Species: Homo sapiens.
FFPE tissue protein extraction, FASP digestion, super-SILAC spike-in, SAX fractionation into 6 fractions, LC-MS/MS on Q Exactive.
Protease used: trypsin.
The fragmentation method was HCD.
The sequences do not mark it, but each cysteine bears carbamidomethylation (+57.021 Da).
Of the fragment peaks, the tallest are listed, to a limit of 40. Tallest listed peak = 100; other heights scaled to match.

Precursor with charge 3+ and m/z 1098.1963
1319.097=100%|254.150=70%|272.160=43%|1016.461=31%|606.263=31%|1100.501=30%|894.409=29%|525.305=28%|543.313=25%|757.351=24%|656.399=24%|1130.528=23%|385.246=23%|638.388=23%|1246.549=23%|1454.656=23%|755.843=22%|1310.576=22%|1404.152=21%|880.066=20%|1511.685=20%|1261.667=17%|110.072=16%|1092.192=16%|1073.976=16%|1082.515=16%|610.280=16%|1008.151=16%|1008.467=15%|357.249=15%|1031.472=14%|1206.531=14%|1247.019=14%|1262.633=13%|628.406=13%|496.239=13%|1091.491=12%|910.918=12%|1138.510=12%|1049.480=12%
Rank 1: ASLLTGLPQHQN[Deamidated]GMYGLHQDVHHFNSFDK (confident)
PTMs: deamidation on N12
Molecular formula: C146H214N42O44S
Calculated monoisotopic mass: 3291.5520 Da
Precursor error: +4.6 ppm
Bond coverage: 15 of 28
Organism: Homo sapiens
Observed mass: 3291.567 Da
Order not fixed by the main ion series: A1-L3, P8-Q9, H10-Q11, G13-L17, H18-D20, S26-K29
Peaks accounted for:
1319.097=100% = y22++|254.150=70% = b3-H2O|272.160=43% = b3|1016.461=31% = y17++|606.263=31% = int. PQHQN[Deamidated]|1100.501=30% = unknown|894.409=29% = y7|525.305=28% = b6-H2O|543.313=25% = b6|757.351=24% = y6|656.399=24% = b7|1130.528=23% = y9|385.246=23% = b4|638.388=23% = b7-H2O|1246.549=23% = unknown|1454.656=23% = y25++|755.843=22% = y12++|1310.576=22% = y22-NH3++|1404.152=21% = y24++|880.066=20% = unknown|1511.685=20% = unknown|1261.667=17% = b12|110.072=16% = immonium H|1092.192=16% = prec-H2O+++|1073.976=16% = y18++|1082.515=16% = unknown|610.280=16% = y5|1008.151=16% = unknown|1008.467=15% = unknown|357.249=15% = a4|1031.472=14% = y8|1206.531=14% = y20++|1247.019=14% = unknown|1262.633=13% = unknown|628.406=13% = a7|496.239=13% = y4|1091.491=12% = unknown|910.918=12% = unknown|1138.510=12% = unknown|1049.480=12% = unknown